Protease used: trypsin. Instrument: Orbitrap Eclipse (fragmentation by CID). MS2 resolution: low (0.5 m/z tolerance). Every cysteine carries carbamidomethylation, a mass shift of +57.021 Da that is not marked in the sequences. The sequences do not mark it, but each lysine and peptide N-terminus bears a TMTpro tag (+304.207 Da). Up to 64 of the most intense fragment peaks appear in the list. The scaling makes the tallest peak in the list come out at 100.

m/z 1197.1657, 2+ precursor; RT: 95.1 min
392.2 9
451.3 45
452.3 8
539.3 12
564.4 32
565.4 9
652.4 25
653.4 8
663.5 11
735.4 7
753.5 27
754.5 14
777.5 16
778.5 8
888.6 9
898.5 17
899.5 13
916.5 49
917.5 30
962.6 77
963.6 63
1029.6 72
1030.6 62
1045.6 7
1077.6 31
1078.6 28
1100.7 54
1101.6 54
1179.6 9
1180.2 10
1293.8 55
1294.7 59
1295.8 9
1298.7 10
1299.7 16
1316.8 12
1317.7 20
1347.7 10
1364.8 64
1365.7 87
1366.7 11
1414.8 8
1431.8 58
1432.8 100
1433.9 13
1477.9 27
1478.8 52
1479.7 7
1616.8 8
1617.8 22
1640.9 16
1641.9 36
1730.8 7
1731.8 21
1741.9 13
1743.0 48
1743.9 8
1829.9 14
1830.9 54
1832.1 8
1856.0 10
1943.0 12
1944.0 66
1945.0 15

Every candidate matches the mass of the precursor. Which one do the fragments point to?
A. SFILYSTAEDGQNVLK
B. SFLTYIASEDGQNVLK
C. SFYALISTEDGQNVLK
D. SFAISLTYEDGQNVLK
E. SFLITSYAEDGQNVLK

B (SFLTYIASEDGQNVLK).

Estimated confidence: 0.99
Peak labels:
| m/z | ion |
|---|---|
| 392.2 | b1 |
| 451.3 | y1 |
| 452.3 | y1 M+1 |
| 539.3 | b2 |
| 564.4 | y2 |
| 565.4 | y2 M+1 |
| 652.4 | b3 |
| 653.4 | b3 M+1 |
| 663.5 | y3 |
| 735.4 | b4-18 |
| 753.5 | b4 |
| 754.5 | b4 M+1 |
| 777.5 | y4 |
| 778.5 | y4 M+1 |
| 888.6 | a5 or y5-17 |
| 898.5 | b5-18 |
| 899.5 | b5-18 M+1 |
| 916.5 | b5 |
| 917.5 | b5 M+1 |
| 962.6 | y6 |
| 1029.6 | b6 |
| 1077.6 | y7 |
| 1100.7 | b7 |
| 1293.8 | y9 |
| 1298.7 | b9-18 |
| 1316.8 | b9 |
| 1347.7 | y10-17 |
| 1364.8 | y10 |
| 1431.8 | b10 |
| 1477.9 | y11 |
| 1616.8 | b12 |
| 1640.9 | y12 |
| 1730.8 | b13 |
| 1741.9 | y13 |
| 1829.9 | b14 |
| 1943.0 | b15 |